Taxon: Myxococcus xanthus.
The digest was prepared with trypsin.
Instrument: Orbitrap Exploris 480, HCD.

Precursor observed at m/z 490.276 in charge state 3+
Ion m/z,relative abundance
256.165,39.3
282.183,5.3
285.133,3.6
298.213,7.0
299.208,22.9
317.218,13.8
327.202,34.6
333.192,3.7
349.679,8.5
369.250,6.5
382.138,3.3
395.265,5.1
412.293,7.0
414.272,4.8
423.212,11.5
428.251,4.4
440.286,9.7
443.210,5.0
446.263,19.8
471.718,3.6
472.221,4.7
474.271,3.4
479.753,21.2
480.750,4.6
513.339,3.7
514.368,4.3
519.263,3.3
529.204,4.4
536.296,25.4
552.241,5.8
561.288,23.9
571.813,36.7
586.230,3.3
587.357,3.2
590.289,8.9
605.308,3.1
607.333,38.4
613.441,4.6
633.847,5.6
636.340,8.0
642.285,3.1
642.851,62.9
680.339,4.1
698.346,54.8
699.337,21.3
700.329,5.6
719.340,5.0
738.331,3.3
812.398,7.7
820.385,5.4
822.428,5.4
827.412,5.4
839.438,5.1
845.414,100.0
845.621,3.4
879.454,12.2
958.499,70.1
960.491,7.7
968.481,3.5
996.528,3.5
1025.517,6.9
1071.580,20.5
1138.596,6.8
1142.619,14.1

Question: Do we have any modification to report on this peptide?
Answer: No modifications to list.

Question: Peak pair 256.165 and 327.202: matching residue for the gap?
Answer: For a gap of 71.037, the match is alanine (A), with residue mass 71.037.

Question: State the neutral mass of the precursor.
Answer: The neutral mass is 1467.806 Da, from (m/z − 1.00728) × 3.

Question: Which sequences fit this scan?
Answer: ALAAALLFHDEGLK - 0.99

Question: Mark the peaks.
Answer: {"y7": 845.414, "y8": 958.499, "y12^2+": 642.851, "y6": 698.346, "b3": 256.165, "y11^2+": 607.333, "y10^2+": 571.813, "b4": 327.202, "y9^2+": 536.296, "y5": 561.288, "y3-18": 299.208, "y8^2+": 479.753, "y9": 1071.580, "y4": 446.263, "y10": 1142.619, "y3": 317.218, "y7^2+": 423.212, "y6^2+": 349.679, "int(ALL)": 298.213, "int(AALL)": 369.250, "y12-18^2+": 633.847, "y7-18": 827.412, "y4-18": 428.251, "int(FHDE)": 529.204, "y6-18": 680.339, "int(FH)": 285.133, "int(HDE)": 382.138}

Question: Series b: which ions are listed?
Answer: b3 and b4.